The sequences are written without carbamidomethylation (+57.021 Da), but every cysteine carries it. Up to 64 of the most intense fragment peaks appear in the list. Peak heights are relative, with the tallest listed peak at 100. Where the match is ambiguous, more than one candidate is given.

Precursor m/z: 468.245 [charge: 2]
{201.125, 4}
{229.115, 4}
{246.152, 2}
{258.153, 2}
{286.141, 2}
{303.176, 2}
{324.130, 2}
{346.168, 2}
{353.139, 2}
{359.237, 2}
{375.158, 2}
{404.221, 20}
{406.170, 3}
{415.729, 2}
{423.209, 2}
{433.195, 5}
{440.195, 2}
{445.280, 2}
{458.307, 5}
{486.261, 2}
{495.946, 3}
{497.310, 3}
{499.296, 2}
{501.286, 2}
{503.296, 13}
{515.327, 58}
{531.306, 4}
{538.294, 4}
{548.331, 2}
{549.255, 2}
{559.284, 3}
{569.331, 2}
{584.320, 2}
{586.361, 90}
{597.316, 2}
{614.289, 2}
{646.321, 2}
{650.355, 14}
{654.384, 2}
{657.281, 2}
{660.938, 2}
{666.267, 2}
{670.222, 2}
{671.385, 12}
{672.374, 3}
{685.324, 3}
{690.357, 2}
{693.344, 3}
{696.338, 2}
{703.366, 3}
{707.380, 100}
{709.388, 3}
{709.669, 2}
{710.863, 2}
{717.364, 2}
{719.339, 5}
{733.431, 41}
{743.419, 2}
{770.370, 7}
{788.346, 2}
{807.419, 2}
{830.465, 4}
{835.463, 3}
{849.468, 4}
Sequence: SDFAGVLAR - 0.99
Modified residues: none
Molecular formula: C41H66N12O13
Calculated monoisotopic mass: 934.4872 Da
Backbone bonds with an ion: 6 of 8
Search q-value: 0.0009
From protein: Alpha/beta hydrolase fold-3 domain-containing protein (PDIGIT_LOCUS13154, A0A9W4UTE2)
Organism: Periconia digitata
Residues the ladder does not order: S1-D2, A8-R9
Annotation: 246.152 = y2 | 359.237 = y3 | 415.729 = y8-H2O++ | 458.307 = y4 | 515.327 = y5 | 569.331 = y6-NH3 | 586.361 = y6 | 733.431 = y7

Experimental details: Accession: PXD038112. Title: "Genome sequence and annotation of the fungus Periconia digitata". Taxonomy: Periconia digitata. Sample conditions: strain: Y3 (CNCM I-4278); material: mycelium. Enzyme: trypsin. Acquired on timsTOF Pro.